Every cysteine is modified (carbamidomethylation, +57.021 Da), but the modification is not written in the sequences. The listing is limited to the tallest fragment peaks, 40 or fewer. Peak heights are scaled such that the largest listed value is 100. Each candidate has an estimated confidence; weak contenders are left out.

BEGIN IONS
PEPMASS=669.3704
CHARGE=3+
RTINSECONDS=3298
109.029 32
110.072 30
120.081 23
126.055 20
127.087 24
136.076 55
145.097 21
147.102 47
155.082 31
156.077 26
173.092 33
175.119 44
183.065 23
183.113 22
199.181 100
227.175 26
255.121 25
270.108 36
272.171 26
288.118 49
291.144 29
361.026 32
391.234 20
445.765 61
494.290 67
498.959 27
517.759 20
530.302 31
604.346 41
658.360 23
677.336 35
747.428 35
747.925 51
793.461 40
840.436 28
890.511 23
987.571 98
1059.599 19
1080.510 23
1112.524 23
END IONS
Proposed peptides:
1. ATDAGPPPVAAAPPPAAGKPPR (good)
Calculated mass: 2005.0745 Da | Error: +7.4 ppm | Bond coverage: 8 of 21 | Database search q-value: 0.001 | Source protein: Magnesium transporter MgtE intracellular domain-containing protein (CHLRE_07g337582v5, A0A2K3DKC8) | Location: 1616-1637 | Taxon: Chlamydomonas reinhardtii | Precursor neutral mass: 2005.089 Da
Annotation:
| m/z | ion |
|---|---|
| 987.571 | y10+ |
| 494.290 | y10++ |
| 445.765 | y9++ |
| 747.925 | y16++ M+1 |
| 288.118 | b3+ |
| 175.119 | y1+ |
| 793.461 | y8+ |
| 270.108 | b3-H2O+ |
| 747.428 | y16++ |
| 173.092 | b2+ |
| 155.082 | b2-H2O+ |
| 272.171 | y2+ |
| 890.511 | y9+ |
| 145.097 | a2+ |
| 391.234 | PPPV internal |

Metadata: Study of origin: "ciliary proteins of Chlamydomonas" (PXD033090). Material from Chlamydomonas reinhardtii was analysed. Conditions of this sample: strain: 21gr (CC-1690, mt+); genotype: wild type; material: cilia. Proteins were digested with trypsin. Mass spectrometer: Q Exactive HF. Fragmentation method: HCD.